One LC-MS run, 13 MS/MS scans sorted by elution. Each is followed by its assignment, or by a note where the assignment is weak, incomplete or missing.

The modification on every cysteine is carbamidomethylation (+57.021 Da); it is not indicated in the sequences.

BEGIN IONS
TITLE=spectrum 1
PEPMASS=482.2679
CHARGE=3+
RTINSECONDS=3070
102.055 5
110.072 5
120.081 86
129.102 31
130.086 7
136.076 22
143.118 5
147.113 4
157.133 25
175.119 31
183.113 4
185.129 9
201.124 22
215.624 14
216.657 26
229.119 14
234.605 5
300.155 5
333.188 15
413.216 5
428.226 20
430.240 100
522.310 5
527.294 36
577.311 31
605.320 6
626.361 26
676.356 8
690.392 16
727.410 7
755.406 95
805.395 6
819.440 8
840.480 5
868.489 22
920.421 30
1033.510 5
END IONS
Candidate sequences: {"VRGDVVEIFPASR": "very strong"}
Molecular formula: C64H105N19O19
Residues whose order the peaks leave open: V1-D4, A11-S12
Fragment assignments:
- imm(E), 102.06
- b2-NH3^2+, 120.08
- y1, 175.12
- internal VE-CO, 201.12
- y4^2+, 215.62
- internal VE, 229.12
- y3, 333.19
- y4-NH3, 413.22
- b4, 428.23
- y4, 430.24
- b5, 527.29
- y5, 577.31
- b6, 626.36
- y6, 690.39
- a7, 727.41
- b7, 755.41
- y7, 819.44
- b8, 868.49

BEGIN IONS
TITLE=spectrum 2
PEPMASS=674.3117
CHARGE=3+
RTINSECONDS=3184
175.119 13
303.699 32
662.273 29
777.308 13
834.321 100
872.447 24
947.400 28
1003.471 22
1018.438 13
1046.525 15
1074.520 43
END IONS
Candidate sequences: {"LGLSRDETMAIGDEENDR": "strong"}
Molecular formula: C80H133N25O34S
Residues whose order the peaks leave open: L1-T8, E14-D17
Fragment assignments:
- y1, 175.12
- y5, 662.27
- y6, 777.31
- y7, 834.32
- b8, 872.45
- y8, 947.40
- b9, 1003.47
- y9, 1018.44
- a10, 1046.53
- b10, 1074.52

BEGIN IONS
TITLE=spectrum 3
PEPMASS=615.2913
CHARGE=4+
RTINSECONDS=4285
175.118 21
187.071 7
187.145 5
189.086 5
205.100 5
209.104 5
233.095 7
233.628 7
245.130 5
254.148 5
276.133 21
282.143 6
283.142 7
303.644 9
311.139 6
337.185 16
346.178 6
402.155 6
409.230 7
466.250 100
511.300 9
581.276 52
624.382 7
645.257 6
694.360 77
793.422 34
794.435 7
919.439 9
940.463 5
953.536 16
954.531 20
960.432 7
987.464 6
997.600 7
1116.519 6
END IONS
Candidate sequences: {"EGLMTTIHAYTGDQM[Oxidation]VLDGPHR": "moderate", "EGLM[Oxidation]TTIHAYTGDQMVLDGPHR": "very weak"}
Fragment assignments, assuming the first:
- y1, 175.12
- b2, 187.07
- internal MT-CO, 205.10
- internal HA, 209.10
- internal MT, 233.10
- y4^2+, 233.63
- internal LM, 245.13
- b3-H2O, 282.14
- internal LMT, 346.18
- y3, 409.23
- y4, 466.25
- y5, 581.28
- y6, 694.36
- y7, 793.42
- y8, 940.46

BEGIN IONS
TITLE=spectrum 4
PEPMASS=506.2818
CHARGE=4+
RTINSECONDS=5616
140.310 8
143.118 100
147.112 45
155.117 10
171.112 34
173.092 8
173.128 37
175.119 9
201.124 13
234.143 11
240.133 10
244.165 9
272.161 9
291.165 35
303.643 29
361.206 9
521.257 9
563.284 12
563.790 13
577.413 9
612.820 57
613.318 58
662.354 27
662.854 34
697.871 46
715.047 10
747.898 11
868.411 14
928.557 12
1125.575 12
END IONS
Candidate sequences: {"GLGSLTVAVVTRPFGFEGSK": "strong"}
Molecular formula: C92H148N24O27
Residues whose order the peaks leave open: G1-L2, G3-V7, T11-R12, P13-E17
Fragment assignments:
- a2, 143.12
- y1, 147.11
- b2, 171.11
- internal SL-CO, 173.13
- internal SL, 201.12
- y2, 234.14
- internal TVA, 272.16
- y3, 291.17
- y6-H2O^2+, 303.64
- y10^2+, 563.28
- y10^2+ isotope, 563.79
- y11^2+, 612.82
- y11^2+ isotope, 613.32
- y12^2+, 662.35
- y12^2+ isotope, 662.85
- y13^2+, 697.87
- y8, 868.41
- y10, 1125.58

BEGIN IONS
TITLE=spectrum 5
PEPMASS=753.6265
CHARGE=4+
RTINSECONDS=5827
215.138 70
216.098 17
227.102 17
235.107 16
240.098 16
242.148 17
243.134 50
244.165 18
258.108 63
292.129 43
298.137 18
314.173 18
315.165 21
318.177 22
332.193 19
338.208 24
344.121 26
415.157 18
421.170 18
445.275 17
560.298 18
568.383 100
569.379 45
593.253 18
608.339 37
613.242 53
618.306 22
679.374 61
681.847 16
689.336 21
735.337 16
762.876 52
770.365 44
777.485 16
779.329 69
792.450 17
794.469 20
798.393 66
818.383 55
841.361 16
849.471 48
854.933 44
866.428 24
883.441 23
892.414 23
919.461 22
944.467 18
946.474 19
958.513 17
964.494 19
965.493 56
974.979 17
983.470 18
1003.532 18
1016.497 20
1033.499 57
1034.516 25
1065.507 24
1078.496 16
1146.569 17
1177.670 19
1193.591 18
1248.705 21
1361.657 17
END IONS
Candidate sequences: {"ELLANNDIYQEIAYSQLSKEELENGK": "very strong"}
Molecular formula: C131H207N33O48
Residues whose order the peaks leave open: E1-L2, L3-D7, S15-Q16, L22-E23, N24-K26
Fragment assignments:
- a2, 215.14
- b2, 243.13
- y3, 318.18
- b3-H2O, 338.21
- internal ANND, 415.16
- internal YQE, 421.17
- y5, 560.30
- y6, 689.34
- y13^2+, 762.88
- b7, 770.37
- y14^2+, 798.39
- y7, 818.38
- y15^2+, 854.93
- b8-NH3, 866.43
- b8, 883.44
- y16^2+, 919.46
- y8, 946.47
- y17-NH3^2+, 974.98
- y17^2+, 983.47
- y9-NH3, 1016.50
- y9, 1033.50
- y10, 1146.57
- y12, 1361.66
Likely also present: KNILVPEAAEDLDGLAYLQGK (3+, m/z 753.07): y3 332.19, y4 445.28, y5 608.34, y6 679.37, y7 792.45, b7 794.47, y8 849.47

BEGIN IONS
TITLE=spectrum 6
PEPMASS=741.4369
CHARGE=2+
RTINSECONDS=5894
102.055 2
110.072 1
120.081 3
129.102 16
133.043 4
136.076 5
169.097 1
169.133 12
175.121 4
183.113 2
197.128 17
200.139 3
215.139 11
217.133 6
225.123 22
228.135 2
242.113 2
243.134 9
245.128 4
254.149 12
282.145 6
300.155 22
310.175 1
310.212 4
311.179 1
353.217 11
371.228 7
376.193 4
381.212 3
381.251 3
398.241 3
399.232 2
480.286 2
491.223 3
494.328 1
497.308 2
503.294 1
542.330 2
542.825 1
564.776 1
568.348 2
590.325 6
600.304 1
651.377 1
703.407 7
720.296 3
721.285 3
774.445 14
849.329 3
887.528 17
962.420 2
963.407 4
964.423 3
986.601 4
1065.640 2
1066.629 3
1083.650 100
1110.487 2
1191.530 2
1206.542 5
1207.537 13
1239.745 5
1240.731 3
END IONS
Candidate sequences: {"ELGVPVIALSQLSR": "very strong"}
Molecular formula: C66H116N18O20
Residues whose order the peaks leave open: E1-L2, Q11-S13
Fragment assignments:
- a1, 102.06
- internal VP-CO, 169.13
- y1, 175.12
- internal VP, 197.13
- a2, 215.14
- b2-H2O, 225.12
- b2, 243.13
- internal GVP, 254.15
- b3-H2O, 282.15
- b3, 300.16
- internal PVI, 310.21
- internal GVPV, 353.22
- b4-H2O, 381.21
- internal PVIA, 381.25
- y4, 503.29
- y10^2+, 542.33
- y5, 590.33
- y6, 703.41
- y7, 774.45
- y8, 887.53
- y9, 986.60
- y10-H2O, 1065.64
- y10-NH3, 1066.63
- y10, 1083.65
- y12, 1239.75
Likely also present: QVVAVATACIPFLENDDSNR (3+, m/z 740.36): b2 228.14, y3 376.19, b4 398.24, y4 491.22, b5 497.31, b6 568.35, y7 849.33, y8 962.42, y10 1206.54

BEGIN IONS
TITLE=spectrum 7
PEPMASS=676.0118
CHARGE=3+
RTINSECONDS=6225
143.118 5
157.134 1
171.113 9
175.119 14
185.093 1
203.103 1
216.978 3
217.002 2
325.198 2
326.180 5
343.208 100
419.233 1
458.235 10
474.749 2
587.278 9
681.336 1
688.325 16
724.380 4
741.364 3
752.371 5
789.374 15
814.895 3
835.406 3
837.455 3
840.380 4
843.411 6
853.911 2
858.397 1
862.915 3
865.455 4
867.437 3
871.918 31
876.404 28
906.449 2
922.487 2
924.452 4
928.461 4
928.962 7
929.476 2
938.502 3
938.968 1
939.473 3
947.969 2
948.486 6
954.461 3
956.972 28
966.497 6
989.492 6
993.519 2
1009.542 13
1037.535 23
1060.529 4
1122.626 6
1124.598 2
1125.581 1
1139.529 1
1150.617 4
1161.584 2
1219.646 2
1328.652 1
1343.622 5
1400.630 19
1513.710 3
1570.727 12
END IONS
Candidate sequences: {"SPIYTDNRITLSYPETR": "strong"}
Molecular formula: C89H140N24O30
Residues whose order the peaks leave open: S1-P2, I3-I9, S12-T16
Fragment assignments:
- y1, 175.12
- b2, 185.09
- y8-H2O^2+, 474.75
- y6, 752.37
- y7, 865.46
- b15-NH3^2+, 867.44
- y8-H2O, 948.49
- y8, 966.50
- b9, 1060.53
- b10, 1161.58

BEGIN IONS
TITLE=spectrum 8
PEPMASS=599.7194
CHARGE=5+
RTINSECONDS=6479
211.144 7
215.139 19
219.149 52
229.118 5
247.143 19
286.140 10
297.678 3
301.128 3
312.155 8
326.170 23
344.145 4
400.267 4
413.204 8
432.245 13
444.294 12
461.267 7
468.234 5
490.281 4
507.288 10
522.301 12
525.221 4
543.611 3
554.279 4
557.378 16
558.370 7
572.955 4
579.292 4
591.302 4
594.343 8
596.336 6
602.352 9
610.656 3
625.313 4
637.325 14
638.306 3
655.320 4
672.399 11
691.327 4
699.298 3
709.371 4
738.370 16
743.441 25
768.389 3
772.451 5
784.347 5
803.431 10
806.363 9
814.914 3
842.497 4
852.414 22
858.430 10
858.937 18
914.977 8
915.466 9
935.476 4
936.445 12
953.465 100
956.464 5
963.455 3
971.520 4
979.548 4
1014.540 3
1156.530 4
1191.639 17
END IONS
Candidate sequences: {"EISPLDLDAVIISHYHPDHVADLGVLR": "strong"}
Molecular formula: C135H212N36O41
Residues whose order the peaks leave open: E1-D6, L7-V10, H14-H16, P17-D18, G24-R27
Fragment assignments:
- a2, 215.14
- internal DAV, 286.14
- b3-H2O, 312.16
- internal PLD, 326.17
- internal DLD, 344.15
- internal SPLD, 413.20
- y4, 444.29
- y9^2+, 490.28
- b5-H2O, 522.30
- internal SHYH, 525.22
- y14^3+, 543.61
- internal PLDLD, 554.28
- y5, 557.38
- y11^2+, 596.34
- internal PLDLDA, 625.31
- b6-H2O, 637.33
- b6, 655.32
- y6, 672.40
- y7, 743.44
- y14^2+, 814.91
- y8, 842.50
- y15^2+, 858.43
- y15^2+ isotope, 858.94
- y16^2+, 914.98
- b9-H2O, 936.45
- y17^2+, 971.52
- y9, 979.55
- y11, 1191.64

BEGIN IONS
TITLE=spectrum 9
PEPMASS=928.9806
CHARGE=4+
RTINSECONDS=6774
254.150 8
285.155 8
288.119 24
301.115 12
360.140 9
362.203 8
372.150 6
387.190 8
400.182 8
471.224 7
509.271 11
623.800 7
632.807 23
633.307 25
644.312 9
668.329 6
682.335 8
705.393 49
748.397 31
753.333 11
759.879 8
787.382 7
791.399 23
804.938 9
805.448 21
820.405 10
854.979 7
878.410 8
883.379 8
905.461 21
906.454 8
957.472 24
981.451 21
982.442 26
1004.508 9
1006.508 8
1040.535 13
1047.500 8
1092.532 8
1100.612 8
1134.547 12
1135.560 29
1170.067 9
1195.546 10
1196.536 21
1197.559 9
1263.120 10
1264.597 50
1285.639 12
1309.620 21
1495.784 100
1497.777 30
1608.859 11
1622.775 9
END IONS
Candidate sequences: {"TADVSFKGVTEEVATVADGQVLPITQVHDPVFSQK": "strong"}
Molecular formula: C165H262N42O55
Residues whose order the peaks leave open: T1-D3, S5-V9, A14-V21, P23-I24, T25-V27, P30-V31, S33-K35
Fragment assignments:
- internal GQV, 285.16
- b3, 288.12
- internal DGQ, 301.12
- internal TEE, 360.14
- y3, 362.20
- internal ADGQ, 372.15
- b4, 387.19
- internal DGQV, 400.18
- y4, 509.27
- b12-H2O^2+, 623.80
- b12^2+, 632.81
- b12^2+ isotope, 633.31
- b13^2+, 682.34
- y6, 705.39
- y13^2+, 748.40
- b15-NH3^2+, 759.88
- y14^2+, 804.94
- y7, 820.41
- b9, 905.46
- y8, 957.47
- b10, 1006.51
- b11, 1135.56
- b12, 1264.60
- y11, 1285.64
- y13, 1495.78
- y14, 1608.86

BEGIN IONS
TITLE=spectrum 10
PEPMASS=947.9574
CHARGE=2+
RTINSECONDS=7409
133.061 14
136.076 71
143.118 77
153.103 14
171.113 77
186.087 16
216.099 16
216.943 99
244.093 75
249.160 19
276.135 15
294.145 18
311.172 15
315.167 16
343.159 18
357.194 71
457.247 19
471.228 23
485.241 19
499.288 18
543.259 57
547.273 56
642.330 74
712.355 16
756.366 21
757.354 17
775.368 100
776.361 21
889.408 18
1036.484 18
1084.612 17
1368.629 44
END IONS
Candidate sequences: {"GLADGLNAFFNPMKADVD": "strong"}
Molecular formula: C84H127N21O27S
Residues whose order the peaks leave open: G1-L2, A3-L6, N7-F9, P12-M13, K14-D18
Fragment assignments:
- a2, 143.12
- b2-H2O, 153.10
- b2, 171.11
- internal ADG, 244.09
- internal KAD, 315.17
- internal PMK, 357.19
- internal PMKAD, 543.26
- y5, 547.27
- internal PMKADV, 642.33
- y7-H2O, 757.35
- y7, 775.37
- y8, 889.41
- y9, 1036.48
- y12, 1368.63

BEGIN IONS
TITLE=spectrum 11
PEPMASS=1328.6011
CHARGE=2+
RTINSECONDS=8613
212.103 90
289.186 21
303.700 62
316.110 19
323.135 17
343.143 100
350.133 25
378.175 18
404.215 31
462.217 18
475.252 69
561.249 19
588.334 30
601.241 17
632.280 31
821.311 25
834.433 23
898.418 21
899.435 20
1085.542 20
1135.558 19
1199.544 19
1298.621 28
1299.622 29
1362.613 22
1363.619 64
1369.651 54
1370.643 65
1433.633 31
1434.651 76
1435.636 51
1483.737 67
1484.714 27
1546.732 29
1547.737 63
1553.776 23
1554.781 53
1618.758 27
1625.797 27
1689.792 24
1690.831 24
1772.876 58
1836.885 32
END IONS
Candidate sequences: {"YGEEPNMFAALAYDSVYM[Oxidation]IADAAK": "strong"}
Molecular formula: C119H174N26O39S2
Residues whose order the peaks leave open: Y1-E3, E4-M7, F8-A10, L11-A12, D14-V16, Y17-M18, A22-K24
Fragment assignments:
- y3, 289.19
- b3, 350.13
- y4, 404.22
- y5, 475.25
- y6, 588.33
- b7, 821.31
- y8-CH4SO, 834.43
- y8, 898.42
- y11-CH4SO, 1135.56
- y11, 1199.54
- y12-CH4SO, 1298.62
- y12-CH4SO isotope, 1299.62
- y12, 1362.61
- y13-CH4SO, 1369.65
- y13-CH4SO isotope, 1370.64
- y14, 1546.73
- y15-CH4SO, 1553.78

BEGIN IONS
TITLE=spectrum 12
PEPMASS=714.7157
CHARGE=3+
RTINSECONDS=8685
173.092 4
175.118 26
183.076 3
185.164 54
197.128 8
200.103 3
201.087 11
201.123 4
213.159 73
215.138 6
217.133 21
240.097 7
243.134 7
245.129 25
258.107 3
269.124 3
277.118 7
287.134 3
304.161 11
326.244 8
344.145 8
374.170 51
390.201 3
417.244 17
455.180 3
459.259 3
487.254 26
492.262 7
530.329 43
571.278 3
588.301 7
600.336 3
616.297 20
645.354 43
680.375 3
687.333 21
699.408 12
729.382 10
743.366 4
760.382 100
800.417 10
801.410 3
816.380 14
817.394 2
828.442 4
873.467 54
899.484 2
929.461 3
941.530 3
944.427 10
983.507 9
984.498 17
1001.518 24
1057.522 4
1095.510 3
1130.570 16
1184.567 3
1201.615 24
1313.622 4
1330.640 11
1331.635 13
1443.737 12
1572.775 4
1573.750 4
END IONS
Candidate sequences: {"LVIPFELEAEQIDDLLER": "very strong"}
Molecular formula: C97H156N22O32
Residues whose order the peaks leave open: L1-V2, P4-F5
Fragment assignments:
- internal EA-CO, 173.09
- y1, 175.12
- internal EA-H2O, 183.08
- a2, 185.16
- internal EA, 201.09
- b2, 213.16
- internal EL-CO, 215.14
- internal PF-CO, 217.13
- internal EQ-H2O, 240.10
- internal EL, 243.13
- internal PF, 245.13
- internal EQ, 258.11
- internal FE, 277.12
- y2-NH3, 287.13
- y2, 304.16
- b3, 326.24
- internal IDD, 344.15
- internal PFE, 374.17
- internal FEL, 390.20
- y3, 417.24
- internal IPFE, 487.25
- y8-H2O^2+, 492.26
- y4, 530.33
- internal PFELE, 616.30
- y5, 645.35
- internal PFELEA, 687.33
- b6, 699.41
- y6, 760.38
- y7, 873.47
- b8, 941.53
- y8-H2O, 983.51
- y8-NH3, 984.50
- y8, 1001.52
- y9, 1130.57
- y10-NH3, 1184.57
- y10, 1201.62
- y11-NH3, 1313.62
- y11, 1330.64
- y11 isotope, 1331.64
- y12, 1443.74
- y13, 1572.78

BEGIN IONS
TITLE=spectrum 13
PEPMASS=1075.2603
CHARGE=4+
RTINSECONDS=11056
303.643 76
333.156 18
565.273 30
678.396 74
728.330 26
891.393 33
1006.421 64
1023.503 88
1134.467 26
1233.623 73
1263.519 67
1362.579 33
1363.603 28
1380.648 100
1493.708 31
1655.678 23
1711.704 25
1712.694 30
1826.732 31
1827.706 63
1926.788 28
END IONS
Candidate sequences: {"HVLSQISEEIEDIFLGMGFQVVDGYEVEQDYYNFER": "strong"}
Molecular formula: C194H281N45O64S
Residues whose order the peaks leave open: H1-I6, S7-E9, I10-D12, I13-V22, G24-E26, N33-R36
Fragment assignments:
- internal GFQ, 333.16
- y4, 565.27
- b6, 678.40
- y5, 728.33
- y6, 891.39
- y7, 1006.42
- b9, 1023.50
- y8, 1134.47
- y9, 1263.52
- y10, 1362.58
- b12-NH3, 1363.60
- b12, 1380.65
- y13, 1711.70
- y13 isotope, 1712.69
- y14, 1826.73

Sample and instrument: Sample: Streptococcus mutans serotype C. Bligh and Dyer protein extraction, trypsin/Lys-C digestion, nanoLC on C18 with a 260 min gradient, Q Exactive HF Orbitrap, label-free, data-dependent acquisition. Experimental condition: material: cytoplasmic membrane; medium: Terleckyj defined medium; genotype: srtA deletion. For digestion, trypsin was used. Instrument for these spectra: Q Exactive HF.